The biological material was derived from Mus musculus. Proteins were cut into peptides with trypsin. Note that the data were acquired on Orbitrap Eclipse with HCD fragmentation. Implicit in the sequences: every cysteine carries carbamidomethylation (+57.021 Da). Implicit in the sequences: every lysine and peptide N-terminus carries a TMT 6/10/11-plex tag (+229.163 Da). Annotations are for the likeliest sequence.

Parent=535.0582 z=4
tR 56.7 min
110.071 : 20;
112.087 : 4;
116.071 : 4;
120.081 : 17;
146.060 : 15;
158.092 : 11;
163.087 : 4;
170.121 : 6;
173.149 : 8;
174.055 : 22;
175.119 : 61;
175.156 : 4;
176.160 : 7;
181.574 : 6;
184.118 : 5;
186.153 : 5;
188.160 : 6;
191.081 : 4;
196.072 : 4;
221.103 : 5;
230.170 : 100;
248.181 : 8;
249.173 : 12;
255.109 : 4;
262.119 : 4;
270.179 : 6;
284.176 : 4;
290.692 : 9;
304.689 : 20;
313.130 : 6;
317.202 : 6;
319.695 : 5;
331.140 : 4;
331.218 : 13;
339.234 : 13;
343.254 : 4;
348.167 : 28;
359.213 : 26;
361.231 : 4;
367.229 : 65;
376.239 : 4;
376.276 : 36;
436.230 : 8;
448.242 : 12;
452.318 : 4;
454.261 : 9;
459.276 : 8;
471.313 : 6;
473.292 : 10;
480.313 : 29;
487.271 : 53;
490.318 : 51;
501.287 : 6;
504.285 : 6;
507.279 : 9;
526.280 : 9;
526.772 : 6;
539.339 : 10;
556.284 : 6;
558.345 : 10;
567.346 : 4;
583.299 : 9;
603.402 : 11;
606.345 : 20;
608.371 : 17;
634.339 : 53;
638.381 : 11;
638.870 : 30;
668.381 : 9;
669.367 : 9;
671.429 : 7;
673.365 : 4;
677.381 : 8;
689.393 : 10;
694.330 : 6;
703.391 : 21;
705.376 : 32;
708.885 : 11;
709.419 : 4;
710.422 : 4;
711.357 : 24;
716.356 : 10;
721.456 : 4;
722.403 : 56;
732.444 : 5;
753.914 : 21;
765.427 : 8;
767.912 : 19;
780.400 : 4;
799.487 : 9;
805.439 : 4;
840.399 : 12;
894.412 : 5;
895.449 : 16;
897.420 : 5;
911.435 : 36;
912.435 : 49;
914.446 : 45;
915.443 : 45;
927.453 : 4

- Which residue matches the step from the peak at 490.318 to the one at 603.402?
  Difference 113.084, in line with leucine or isoleucine (L/I) (residue mass 113.084).

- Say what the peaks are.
  - y(1)+ +K, 376.28
- y(2)+ +N, 490.32
- y(3)+ +L, 603.40
- y(4)+ +E, 732.44
- y(9)++, 673.37
- y(10)++ +A, 708.89
- y(11)++ +L, 765.43
- b(1)+ +H, 367.23
- b(1)++, 184.12
- b(2)+ +L, 480.31
- b(3)+ +Q, 608.37
- b(3)++, 304.69
- b(4)+ +L, 721.46
- b(4)++, 361.23
- b(9)++, 638.87
- b(10)++ +E, 703.39
- b(11)++ +E, 767.91
- y(2)-NH3+, 473.29
- a(1)+, 339.23
- a(2)+, 452.32
- imm(H), 110.07
- imm(R-NH3), 112.09
- intact tag, 230.17

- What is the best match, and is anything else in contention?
  HLQLAVRNDEELNK 0.99

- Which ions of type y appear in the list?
  y1, y2, y3, y4, y9, y10 and y11.